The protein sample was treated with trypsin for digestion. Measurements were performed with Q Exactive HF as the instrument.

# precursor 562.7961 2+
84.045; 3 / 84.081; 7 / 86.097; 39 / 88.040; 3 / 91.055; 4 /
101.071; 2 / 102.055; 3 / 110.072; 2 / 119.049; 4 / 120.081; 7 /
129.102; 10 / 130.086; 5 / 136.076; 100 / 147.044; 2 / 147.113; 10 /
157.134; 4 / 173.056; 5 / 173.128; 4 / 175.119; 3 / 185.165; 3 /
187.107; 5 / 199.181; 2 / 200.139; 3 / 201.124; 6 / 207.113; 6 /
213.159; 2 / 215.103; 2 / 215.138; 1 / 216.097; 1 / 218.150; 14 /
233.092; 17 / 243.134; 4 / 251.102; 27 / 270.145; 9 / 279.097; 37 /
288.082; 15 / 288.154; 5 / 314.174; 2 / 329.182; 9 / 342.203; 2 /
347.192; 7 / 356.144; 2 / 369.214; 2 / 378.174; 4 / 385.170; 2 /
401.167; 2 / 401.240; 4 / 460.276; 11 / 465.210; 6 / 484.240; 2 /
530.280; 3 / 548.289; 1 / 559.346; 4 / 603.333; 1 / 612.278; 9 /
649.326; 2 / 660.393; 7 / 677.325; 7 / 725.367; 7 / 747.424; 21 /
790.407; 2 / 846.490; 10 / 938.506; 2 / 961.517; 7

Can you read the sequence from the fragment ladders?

The precursor has m/z 562.7961 and charge 2+, which gives a neutral mass of 1123.578 Da.

y ions read from the C-terminal end; the starting point is water plus a proton (19.018):
y1 147.113: +128.095 = K
y2 218.150: +71.037 = A
y3 347.192: +129.042 = E
y4 460.276: +113.084 = L/I
y5 559.346: +99.070 = V
y6 660.393: +101.047 = T
y7 747.424: +87.031 = S
y8 846.490: +99.066 = V
y9 961.517: +115.027 = D
From: last y ion; to: whole peptide (MH+); difference: 163.07 = Y

The match is YDVSTVLEAK (calculated mass 1123.576 Da). The masses do not tell L from I, so that choice is not read from the ladders.

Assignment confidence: 0.99
Peak annotations: [(84.045, "E-H2O immonium"), (84.081, "K-NH3 immonium"), (86.097, "L/I immonium"), (88.040, "D immonium"), (102.055, "E immonium"), (129.102, "y1-H2O"), (130.086, "y1-NH3"), (136.076, "Y immonium"), (147.113, "y1"), (185.165, "internal VL-CO"), (187.107, "internal VS"), (200.139, "y2-H2O"), (201.124, "y2-NH3"), (213.159, "internal VL"), (215.103, "internal DV"), (215.138, "internal LE-CO"), (218.150, "y2"), (243.134, "internal LE"), (251.102, "a2"), (270.145, "internal VST-H2O"), (279.097, "b2"), (288.154, "internal VST"), (329.182, "y3-H2O"), (342.203, "internal VLE"), (347.192, "y3"), (401.240, "internal STVL"), (460.276, "y4"), (559.346, "y5"), (660.393, "y6"), (747.424, "y7"), (846.490, "y8"), (961.517, "y9")]